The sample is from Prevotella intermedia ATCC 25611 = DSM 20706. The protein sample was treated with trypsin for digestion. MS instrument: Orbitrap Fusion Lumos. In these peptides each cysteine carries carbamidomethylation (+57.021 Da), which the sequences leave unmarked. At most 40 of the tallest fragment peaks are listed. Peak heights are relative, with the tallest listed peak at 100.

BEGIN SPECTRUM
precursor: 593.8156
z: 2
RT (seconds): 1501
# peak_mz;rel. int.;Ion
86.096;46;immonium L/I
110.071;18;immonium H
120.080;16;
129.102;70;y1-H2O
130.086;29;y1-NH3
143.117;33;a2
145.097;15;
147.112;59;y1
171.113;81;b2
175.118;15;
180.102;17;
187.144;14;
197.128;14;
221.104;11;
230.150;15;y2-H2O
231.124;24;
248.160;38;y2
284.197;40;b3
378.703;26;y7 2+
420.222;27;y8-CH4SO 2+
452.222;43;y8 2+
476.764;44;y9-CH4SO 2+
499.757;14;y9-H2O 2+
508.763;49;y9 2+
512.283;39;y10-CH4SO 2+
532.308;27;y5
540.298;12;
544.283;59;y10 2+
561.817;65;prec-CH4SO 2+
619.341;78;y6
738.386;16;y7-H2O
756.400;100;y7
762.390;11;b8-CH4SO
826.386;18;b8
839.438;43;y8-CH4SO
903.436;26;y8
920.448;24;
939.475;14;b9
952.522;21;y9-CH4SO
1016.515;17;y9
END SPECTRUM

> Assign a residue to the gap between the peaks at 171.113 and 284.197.
The difference is 113.084, which corresponds to leucine or isoleucine (L/I), residue mass 113.084.

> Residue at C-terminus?
It is lysine (K).

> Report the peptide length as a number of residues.
11 amino acid residues.

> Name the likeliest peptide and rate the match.
VALM(ox)HSGNLTK
Confidence: 0.99

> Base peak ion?
At m/z 756.400: y7, corresponding to the last 7 residues (HSGNLTK), charge 1+.